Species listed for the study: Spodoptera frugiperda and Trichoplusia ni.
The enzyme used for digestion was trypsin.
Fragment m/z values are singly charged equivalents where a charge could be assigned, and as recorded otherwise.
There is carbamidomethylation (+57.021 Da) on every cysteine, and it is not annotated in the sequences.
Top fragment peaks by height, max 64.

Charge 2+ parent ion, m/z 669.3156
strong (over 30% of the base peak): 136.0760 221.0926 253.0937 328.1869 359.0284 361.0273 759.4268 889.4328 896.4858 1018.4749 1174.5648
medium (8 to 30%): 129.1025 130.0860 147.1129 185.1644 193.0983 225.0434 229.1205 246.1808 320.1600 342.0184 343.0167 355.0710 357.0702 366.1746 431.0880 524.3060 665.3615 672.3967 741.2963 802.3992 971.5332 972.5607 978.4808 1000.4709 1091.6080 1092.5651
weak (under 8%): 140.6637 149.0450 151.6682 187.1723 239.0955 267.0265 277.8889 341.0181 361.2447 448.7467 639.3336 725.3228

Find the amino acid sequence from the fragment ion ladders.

The neutral mass is 1336.617 Da for the 2+ precursor at m/z 669.3156.

y ladder, starting at 19.018 for water plus a proton, read from the C-terminus:
y1 147.1129: +128.0951 = K
y3 361.2447: +214.1318 = a gap consistent with L/I + T
y4 524.3060: +163.0613 = Y
y5 639.3336: +115.0276 = D
y6 802.3992: +163.0656 = Y
y7 889.4328: +87.0336 = S
y8 1018.4749: +129.0421 = E
y(n) 1174.5648: +156.0899 = a gap consistent with R, or G + V
Delta (MH+ - last y): 163.06 = Y

b-ion ladder, read starting at the N-terminus, from a single proton (1.007):
b2 221.0926: +220.0853 = a gap consistent with G + Y
b3 320.1600: +99.0674 = V

Joining the ladders at b 221.0926 and y 1174.5648: 57.03 = G

Reading, N- to C-terminus: YGVESYDY<214.1318>K (unresolved stretches are given as masses).

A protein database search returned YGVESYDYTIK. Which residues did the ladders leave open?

214.1318 = TI (calculated 214.132)
Whole peptide: calculated 1336.619 Da, measured 1336.617.

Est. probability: 99%
Peaks accounted for:
| m/z | ion |
|---|---|
| 147.1129 | y1 |
| 361.2447 | y3 |
| 524.3060 | y4 |
| 639.3336 | y5 |
| 802.3992 | y6 |
| 889.4328 | y7 |
| 1018.4749 | y8 |
| 1174.5648 | y10 |
| 221.0926 | b2 |
| 320.1600 | b3 |
| 129.1025 | y1-H2O |
| 130.0860 | y1-NH3 |
| 1000.4709 | y8-H2O |
| 193.0983 | a2 |
| 136.0760 | imm. Y |